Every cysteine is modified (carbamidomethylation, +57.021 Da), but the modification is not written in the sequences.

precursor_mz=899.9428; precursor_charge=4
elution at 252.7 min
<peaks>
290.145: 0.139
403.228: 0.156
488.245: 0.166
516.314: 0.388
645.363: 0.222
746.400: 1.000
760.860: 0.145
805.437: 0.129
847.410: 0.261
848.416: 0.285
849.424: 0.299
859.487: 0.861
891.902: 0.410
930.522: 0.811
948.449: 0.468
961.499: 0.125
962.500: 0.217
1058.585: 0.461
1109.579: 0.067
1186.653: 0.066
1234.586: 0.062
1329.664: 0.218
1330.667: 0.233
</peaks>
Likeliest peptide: RKDCEEVGFISQAFDLPSETTQQALTELIDR
Confidence in the match: strong
Formula: C154H246N42O55S
Monoisotopic mass: 3595.7464 Da
Error: -1.2 ppm
Matched intensity: 72%
Cleavages seen: 13 of 30
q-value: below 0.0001
Fragment assignments: y2 +DR at 290.145 | y3 +I at 403.228 | y4 +L at 516.314 | y5 +E at 645.363 | y6 +T at 746.400 | y7 +L at 859.487 | y8 +A at 930.522 | y9 +Q at 1058.585 | y10 +Q at 1186.653 | b10 at 1234.586 | b13(2+) +SQA at 760.860 | b15(2+) +FD at 891.902 | b16(2+) +L at 948.449

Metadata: The analysed material came from Pseudomonas putida KT2440. Conditions of this sample: strain: PaW85 (KT2440 isogenic); material: whole cells; genotype: truA deletion; medium: M9 glucose + casamino acids; time: mid-log phase. Proteolysis was carried out with trypsin. Tandem mass spectra were obtained on LTQ Orbitrap XL.